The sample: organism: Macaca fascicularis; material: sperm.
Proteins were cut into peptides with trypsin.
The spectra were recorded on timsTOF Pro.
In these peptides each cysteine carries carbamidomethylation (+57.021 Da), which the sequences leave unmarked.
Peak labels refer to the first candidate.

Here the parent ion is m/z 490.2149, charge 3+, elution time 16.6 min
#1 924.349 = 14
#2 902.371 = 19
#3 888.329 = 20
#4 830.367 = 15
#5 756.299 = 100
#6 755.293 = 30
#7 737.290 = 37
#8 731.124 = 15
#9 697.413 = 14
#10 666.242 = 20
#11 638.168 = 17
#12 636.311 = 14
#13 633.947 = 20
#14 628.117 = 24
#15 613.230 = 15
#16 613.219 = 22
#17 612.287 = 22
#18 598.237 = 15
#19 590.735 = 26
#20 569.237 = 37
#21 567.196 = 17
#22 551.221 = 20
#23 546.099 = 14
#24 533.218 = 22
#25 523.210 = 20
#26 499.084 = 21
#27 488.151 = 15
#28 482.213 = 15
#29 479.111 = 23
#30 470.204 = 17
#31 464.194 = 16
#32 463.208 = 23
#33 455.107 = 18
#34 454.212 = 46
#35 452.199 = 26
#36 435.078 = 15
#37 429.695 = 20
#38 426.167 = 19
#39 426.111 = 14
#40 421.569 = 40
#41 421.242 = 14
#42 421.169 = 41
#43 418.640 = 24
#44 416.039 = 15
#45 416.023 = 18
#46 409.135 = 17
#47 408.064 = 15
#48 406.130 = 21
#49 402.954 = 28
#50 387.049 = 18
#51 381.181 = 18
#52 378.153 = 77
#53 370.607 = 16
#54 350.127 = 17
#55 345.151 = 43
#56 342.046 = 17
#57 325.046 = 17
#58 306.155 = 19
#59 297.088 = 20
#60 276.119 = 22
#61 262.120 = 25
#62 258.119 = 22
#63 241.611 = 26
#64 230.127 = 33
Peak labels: 345.151 -> b3 | 482.213 -> b4 | 241.611 -> b4^2+ | 569.237 -> b5 | 755.293 -> b7 | 378.153 -> b7^2+ | 902.371 -> b8 | 533.218 -> b9^2+ | 590.735 -> b10^2+ | 258.119 -> b2-H2O | 464.194 -> b4-H2O | 551.221 -> b5-H2O | 276.119 -> b5-H2O^2+ | 737.290 -> b7-H2O | 454.212 -> a4 | 421.169 -> int(SADF)
Peptide call: QFS[Dehydrated]HSADFYDAAK (about even); else QFSHS[Dehydrated]ADFYDAAK (less likely); else QFSHSAD[Dehydrated]FYDAAK (less likely)
Observed mass: 1467.623 Da